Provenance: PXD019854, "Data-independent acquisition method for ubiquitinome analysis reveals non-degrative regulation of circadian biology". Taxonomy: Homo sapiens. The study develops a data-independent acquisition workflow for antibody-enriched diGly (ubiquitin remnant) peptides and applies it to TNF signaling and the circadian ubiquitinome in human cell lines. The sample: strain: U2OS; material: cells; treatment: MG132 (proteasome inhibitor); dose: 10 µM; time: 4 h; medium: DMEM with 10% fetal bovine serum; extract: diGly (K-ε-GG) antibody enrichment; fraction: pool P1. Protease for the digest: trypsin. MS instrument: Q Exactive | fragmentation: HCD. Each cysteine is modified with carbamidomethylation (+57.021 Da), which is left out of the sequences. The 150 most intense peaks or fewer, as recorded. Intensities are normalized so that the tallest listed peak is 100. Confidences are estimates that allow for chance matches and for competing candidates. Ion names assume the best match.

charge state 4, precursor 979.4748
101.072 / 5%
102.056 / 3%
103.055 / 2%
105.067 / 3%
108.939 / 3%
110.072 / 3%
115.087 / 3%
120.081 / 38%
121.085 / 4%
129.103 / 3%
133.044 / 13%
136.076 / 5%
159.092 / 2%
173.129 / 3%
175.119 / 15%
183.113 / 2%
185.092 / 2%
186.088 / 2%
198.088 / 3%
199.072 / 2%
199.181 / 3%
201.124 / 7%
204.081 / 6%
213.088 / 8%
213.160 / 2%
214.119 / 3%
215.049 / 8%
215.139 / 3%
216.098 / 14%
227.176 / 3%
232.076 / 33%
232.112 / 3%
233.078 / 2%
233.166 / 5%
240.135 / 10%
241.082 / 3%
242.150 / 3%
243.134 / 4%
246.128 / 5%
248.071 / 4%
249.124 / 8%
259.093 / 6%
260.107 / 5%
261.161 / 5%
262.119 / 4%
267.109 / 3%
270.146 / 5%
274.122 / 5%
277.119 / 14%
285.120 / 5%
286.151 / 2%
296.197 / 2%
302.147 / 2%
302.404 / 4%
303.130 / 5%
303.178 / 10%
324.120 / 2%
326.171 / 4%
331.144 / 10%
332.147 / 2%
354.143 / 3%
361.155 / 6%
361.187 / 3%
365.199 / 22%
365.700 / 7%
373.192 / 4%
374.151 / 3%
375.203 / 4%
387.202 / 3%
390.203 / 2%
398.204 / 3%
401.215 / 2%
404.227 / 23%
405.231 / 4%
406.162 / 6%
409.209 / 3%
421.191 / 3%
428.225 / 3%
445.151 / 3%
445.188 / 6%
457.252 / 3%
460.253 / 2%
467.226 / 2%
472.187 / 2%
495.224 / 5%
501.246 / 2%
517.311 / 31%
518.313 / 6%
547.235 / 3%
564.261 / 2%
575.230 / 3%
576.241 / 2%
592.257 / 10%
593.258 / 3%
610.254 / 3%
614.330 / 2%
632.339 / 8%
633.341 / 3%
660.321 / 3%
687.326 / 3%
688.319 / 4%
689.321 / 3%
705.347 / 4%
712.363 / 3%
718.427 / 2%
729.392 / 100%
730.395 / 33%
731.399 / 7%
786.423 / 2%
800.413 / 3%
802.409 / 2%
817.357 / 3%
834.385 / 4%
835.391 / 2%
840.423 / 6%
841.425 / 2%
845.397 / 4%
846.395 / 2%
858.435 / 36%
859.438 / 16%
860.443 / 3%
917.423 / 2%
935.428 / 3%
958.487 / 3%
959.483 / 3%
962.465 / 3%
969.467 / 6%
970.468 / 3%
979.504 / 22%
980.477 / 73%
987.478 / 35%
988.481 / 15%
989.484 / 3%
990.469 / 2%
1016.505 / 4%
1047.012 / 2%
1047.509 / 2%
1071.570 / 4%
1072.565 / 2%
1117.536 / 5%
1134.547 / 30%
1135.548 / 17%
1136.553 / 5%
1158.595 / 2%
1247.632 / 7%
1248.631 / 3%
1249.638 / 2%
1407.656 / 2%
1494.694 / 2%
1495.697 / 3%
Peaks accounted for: 175.119 = y1 +R | 303.178 = y2 +Q | 404.227 = y3 +T | 517.311 = y4 +L | 632.339 = y5 +D | 729.392 = y6 +P | 365.199 = y6 2+ | 858.435 = y7 +E | 987.478 = y8 +E | 1134.547 = y9 +F | 1247.632 = y10 +L | 1407.656 = y11 +C | 1494.694 = y12 +S | 232.076 = b2 +AC | 331.144 = b3 +V | 445.188 = b4 +N | 592.257 = b5 +F | 705.347 = b6 +L | 834.385 = b7 +E | 935.428 = b8 +T | 990.469 = b17 2+ | 1047.012 = b18 2+ +L | 286.151 = y2-NH3 | 387.202 = y3-NH3 | 614.330 = y5-H2O | 712.363 = y6-NH3 | 840.423 = y7-H2O | 969.467 = y8-H2O | 575.230 = b5-NH3 | 687.326 = b6-H2O | 688.319 = b6-NH3 | 817.357 = b7-NH3 | 917.423 = b8-H2O | 1117.536 = b10-H2O | 204.081 = a2 | 564.261 = a5 | 173.129 = internal-SL-CO | 183.113 = internal-SL-H2O | 185.092 = internal-PD-CO | 186.088 = internal-NA | 198.088 = internal-SQ-H2O | 199.181 = internal-LL-CO | 201.124 = internal-SL | 213.088 = internal-PD | 213.160 = internal-VL | 214.119 = internal-VN | 215.139 = internal-LT | 216.098 = internal-SQ | 227.176 = internal-LL | 232.112 = internal-CV-CO | 233.166 = internal-FL-CO | 241.082 = internal-EE-H2O | 243.134 = internal-LE | 246.128 = internal-CL-CO | 248.071 = internal-SC | 249.124 = internal-FE-CO | 259.093 = internal-EE | 260.107 = internal-CV | 261.161 = internal-FL | 262.119 = internal-NF | 274.122 = internal-CL | 277.119 = internal-FE | 285.120 = internal-SQS-H2O | 303.130 = internal-SQS | 326.171 = internal-PDL | 361.155 = internal-SCL | 361.187 = internal-VNF | 373.192 = internal-CVL | 374.151 = internal-CVN | 375.203 = internal-NFL | 390.203 = internal-FLE | 401.215 = internal-SAK(+114.04) | 406.162 = internal-FEE | 421.191 = internal-CLF | 428.225 = internal-AK(+114.04)N | 101.072 = Imm-Q | 102.056 = Imm-E | 120.081 = Imm-F | 133.044 = Imm-C(cam) | 121.085 = Imm-F 13C | 233.078 = b2 13C | 332.147 = b3 13C | 365.700 = y6 2+ 13C | 405.231 = y3 13C | 518.313 = y4 13C | 593.258 = b5 13C | 633.341 = y5 13C | 689.321 = b6-NH3 13C | 730.395 = y6 13C | 731.399 = y6 13C2 | 835.391 = b7 13C | 841.425 = y7-H2O 13C | 859.438 = y7 13C | 860.443 = y7 13C2 | 970.468 = y8-H2O 13C | 988.481 = y8 13C | 989.484 = y8 13C2 | 1047.509 = b18 2+ 13C | 1135.548 = y9 13C | 1136.553 = y9 13C2 | 1248.631 = y10 13C | 1249.638 = y10 13C2 | 1495.697 = y12 13C
First choice: ACVNFLETSLSAK(+114.04)NACVLLSQSCLFEEPDLTQR - 99%
Calculated monoisotopic mass: 3913.8649 Da
Matched intensity: 78%
Bonds covered: 21 of 32
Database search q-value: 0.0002
From protein: BTB/POZ domain-containing protein 3 (BTBD3, Q9Y2F9)
Residues: 211-243
Taxon: Homo sapiens